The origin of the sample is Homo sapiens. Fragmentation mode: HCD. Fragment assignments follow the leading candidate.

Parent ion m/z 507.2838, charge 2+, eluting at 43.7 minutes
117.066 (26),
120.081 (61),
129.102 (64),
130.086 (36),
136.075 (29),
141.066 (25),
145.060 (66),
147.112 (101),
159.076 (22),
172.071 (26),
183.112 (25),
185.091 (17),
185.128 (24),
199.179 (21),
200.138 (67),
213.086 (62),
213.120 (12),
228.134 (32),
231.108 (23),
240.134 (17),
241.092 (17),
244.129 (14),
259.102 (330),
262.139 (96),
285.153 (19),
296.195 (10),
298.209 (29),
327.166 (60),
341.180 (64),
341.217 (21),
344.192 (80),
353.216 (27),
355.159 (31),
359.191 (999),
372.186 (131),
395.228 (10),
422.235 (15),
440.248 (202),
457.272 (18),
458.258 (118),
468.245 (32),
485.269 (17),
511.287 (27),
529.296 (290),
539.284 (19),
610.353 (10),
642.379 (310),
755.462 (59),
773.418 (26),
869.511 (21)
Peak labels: 117.066 is a2; 129.102 is y1-H2O; 130.086 is y1-NH3; 145.060 is b2; 147.112 is y1; 172.071 is internal GN; 185.091 is internal PD-CO; 185.128 is internal IA; 200.138 is internal NL-CO; 213.086 is internal PD; 228.134 is internal NL; 231.108 is a3; 241.092 is b3-H2O; 244.129 is y2-H2O; 259.102 is b3; 262.139 is y2; 285.153 is internal GNL; 298.209 is internal LIA; 341.180 is y3-H2O; 341.217 is internal NLI; 344.192 is a4; 355.159 is b4-NH3; 359.191 is y3; 372.186 is b4; 440.248 is y4-H2O; 457.272 is a5; 458.258 is y4; 468.245 is b5-NH3; 485.269 is b5; 511.287 is y5-H2O; 529.296 is y5; 539.284 is b6-NH3; 642.379 is y6; 755.462 is y7; 869.511 is y8
Candidate: SGNLIAVPDK
Estimated probability: 0.99
PTMs: none
Theoretical neutral mass: 1012.5553 Da
Mass error: -2.2 ppm
Share of listed intensity explained: 90%
Bonds covered: 8 of 9
Species: Homo sapiens